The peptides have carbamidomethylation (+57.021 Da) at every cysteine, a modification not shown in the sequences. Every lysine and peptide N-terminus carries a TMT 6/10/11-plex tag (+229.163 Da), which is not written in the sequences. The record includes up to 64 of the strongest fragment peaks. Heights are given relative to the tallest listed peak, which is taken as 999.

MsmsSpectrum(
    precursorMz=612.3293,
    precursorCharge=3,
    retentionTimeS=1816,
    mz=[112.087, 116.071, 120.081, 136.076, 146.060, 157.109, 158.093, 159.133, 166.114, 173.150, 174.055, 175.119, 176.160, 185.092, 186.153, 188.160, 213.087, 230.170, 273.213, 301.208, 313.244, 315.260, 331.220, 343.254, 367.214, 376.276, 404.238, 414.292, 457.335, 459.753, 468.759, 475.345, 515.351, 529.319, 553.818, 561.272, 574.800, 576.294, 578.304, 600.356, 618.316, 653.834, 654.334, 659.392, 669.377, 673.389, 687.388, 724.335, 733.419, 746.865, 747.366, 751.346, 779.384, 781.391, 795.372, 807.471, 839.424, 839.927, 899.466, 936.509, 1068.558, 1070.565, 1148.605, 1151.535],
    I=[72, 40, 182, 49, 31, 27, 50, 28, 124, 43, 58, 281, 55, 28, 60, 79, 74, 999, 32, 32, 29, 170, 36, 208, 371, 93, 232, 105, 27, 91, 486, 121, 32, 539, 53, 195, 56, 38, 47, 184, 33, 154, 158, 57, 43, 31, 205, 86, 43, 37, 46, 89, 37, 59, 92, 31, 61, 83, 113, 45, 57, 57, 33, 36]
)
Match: IADASPDEGW[+31.9898]KR
P(correct): 90%
Calculated monoisotopic mass: 1833.9627 Da
Mass error: +1.9 ppm
Cleavages seen: 8 of 11
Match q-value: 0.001
Organism: Mus musculus
Precursor neutral mass: 1833.966 Da
Matched peaks: {"y_1": 175.119, "y_4": 807.471, "y_4++": 404.238, "y_5": 936.509, "y_5++": 468.759, "y_7++": 574.800, "y_8++": 618.316, "y_9++": 653.834, "y_11++": 746.865, "b_1": 343.254, "b_2": 414.292, "b_3": 529.319, "b_4": 600.356, "b_5": 687.388, "b_7": 899.466, "y_1-H2O": 157.109, "y_1-NH3": 158.093, "y_2-NH3": 515.351, "y_3-NH3": 733.419, "y_3-NH3++": 367.214, "y_5-H2O++": 459.753, "b_5-H2O": 669.377, "a_1": 315.260, "a_5": 659.392, "internal SP": 185.092, "internal PD": 213.087, "Imm-R-NH3": 112.087, "cleaved tag": 230.170, "y_9++ iso1": 654.334, "y_11++ iso1": 747.366}

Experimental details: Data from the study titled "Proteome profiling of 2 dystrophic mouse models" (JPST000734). Biological source: Mus musculus. Recorded for this sample: strain: C57BL/6 background; material: tibialis anterior muscle; health: mixed: healthy and Duchenne muscular dystrophy models; time: 80 weeks of age; multiplexed genotypes: wild type, mdx, mdx52 (3 mice each); fraction: IEF fraction 44. Proteolysis was carried out with trypsin. Data were collected with HCD fragmentation on Q Exactive.